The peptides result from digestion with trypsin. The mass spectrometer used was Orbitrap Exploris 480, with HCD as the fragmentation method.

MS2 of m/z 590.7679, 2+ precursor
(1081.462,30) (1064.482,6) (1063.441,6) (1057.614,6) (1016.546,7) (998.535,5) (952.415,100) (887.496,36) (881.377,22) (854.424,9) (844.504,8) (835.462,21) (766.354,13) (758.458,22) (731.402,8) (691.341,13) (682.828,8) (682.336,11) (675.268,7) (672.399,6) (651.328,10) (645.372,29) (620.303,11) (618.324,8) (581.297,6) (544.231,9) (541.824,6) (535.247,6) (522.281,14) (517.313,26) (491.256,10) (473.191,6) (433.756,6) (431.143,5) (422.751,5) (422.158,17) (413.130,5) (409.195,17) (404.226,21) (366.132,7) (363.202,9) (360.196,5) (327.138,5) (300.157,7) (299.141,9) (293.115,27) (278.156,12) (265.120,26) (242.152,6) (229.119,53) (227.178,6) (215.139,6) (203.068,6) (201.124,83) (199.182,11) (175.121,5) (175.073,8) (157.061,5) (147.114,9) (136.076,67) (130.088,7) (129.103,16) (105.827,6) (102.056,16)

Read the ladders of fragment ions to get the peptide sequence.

For precursor m/z 590.7679 and charge 2+: neutral mass 1179.521 Da.

y series | from C-terminus | start H2O + H+ (19.018):
y1 147.114: +128.096 = K
y2 278.156: +131.042 = M
y3 409.195: +131.039 = M
y4 522.281: +113.086 = L/I
y5 651.328: +129.047 = E
y6 766.354: +115.026 = D
y7 881.377: +115.023 = D
y8 952.415: +71.038 = A
y9 1081.462: +129.047 = E
Intact peptide (MH+) less the final y ion: 99.07 = V

b ions, from the N-terminus, starting at a proton (1.007):
b2 229.119: +228.112 = a gap that fits D + L/I, or E + V, or M + P (order open)
b3 300.157: +71.038 = A

Matched peptide: VEADDELMMK. Calculated mass: 1179.515 Da. The ladders do not distinguish L from I.

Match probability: 99%
Fragment assignments: immonium E at 102.056; y1-H2O at 129.103; y1-NH3 at 130.088; y1 at 147.114; a2 at 201.124; b2 at 229.119; y2 at 278.156; b3 at 300.157; y3 at 409.195; internal-EADD at 431.143; internal-DDEL at 473.191; y4 at 522.281; y5 at 651.328; y6 at 766.354; y7 at 881.377; y8 at 952.415; y9-H2O at 1063.441; y9 at 1081.462